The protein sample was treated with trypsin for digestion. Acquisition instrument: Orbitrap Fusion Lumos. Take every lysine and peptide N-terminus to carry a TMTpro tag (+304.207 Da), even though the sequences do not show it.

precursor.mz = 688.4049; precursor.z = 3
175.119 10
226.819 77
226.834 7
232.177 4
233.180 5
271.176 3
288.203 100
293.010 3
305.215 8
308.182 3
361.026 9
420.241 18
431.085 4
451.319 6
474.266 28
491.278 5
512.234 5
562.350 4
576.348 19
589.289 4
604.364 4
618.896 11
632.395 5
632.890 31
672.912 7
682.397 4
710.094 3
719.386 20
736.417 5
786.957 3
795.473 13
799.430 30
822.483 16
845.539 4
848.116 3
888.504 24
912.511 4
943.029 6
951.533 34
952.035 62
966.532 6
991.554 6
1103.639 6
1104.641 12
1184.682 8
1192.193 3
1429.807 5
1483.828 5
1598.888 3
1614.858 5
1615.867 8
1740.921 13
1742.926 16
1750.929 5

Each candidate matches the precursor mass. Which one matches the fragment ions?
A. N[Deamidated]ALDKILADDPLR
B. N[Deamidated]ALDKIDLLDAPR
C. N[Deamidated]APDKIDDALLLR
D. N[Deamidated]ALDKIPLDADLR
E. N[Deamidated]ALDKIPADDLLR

Candidate D: N[Deamidated]ALDKIPLDADLR. b and y ions matched to peaks: 14 for A, 12 for B, 8 for C, 16 for D and 14 for E.

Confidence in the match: 0.99
Matched peaks:
ion	m/z
y1	175.119
y2-17	271.176
y2	288.203
whole tag	305.215
b1	420.241
y4	474.266
b2	491.278
internal PLDAD	512.234
b5(2+)	576.348
y5	589.289
b3	604.364
b6(2+)	632.890
y9(2+)	672.912
p-18(3+)	682.397
b4	719.386
b9(2+)	795.473
y7	799.430
y12(2+)	822.483
b11(2+)	888.504
y8	912.511